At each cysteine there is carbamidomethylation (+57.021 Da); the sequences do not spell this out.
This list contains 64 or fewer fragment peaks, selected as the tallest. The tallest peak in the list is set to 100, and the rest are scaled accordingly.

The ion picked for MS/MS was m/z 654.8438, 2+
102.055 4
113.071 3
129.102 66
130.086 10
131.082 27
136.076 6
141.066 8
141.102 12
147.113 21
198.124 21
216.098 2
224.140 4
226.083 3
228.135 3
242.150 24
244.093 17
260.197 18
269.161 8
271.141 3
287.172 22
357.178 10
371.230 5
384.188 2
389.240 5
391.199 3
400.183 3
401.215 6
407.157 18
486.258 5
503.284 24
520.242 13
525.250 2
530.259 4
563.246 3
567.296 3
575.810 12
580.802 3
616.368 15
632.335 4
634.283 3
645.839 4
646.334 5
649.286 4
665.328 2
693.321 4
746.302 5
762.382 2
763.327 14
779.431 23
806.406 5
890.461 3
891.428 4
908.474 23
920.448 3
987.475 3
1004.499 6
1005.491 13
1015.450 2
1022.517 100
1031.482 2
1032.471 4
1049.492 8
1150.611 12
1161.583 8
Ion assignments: no assignments
Best match: unidentified

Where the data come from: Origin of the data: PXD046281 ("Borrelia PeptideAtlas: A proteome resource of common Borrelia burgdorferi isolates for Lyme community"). Biological source: Borreliella burgdorferi. Sample conditions: run type: fraction series; strain: B31-5A4; extract: total proteome, high pH reversed-phase fractionation; fraction: fraction 8.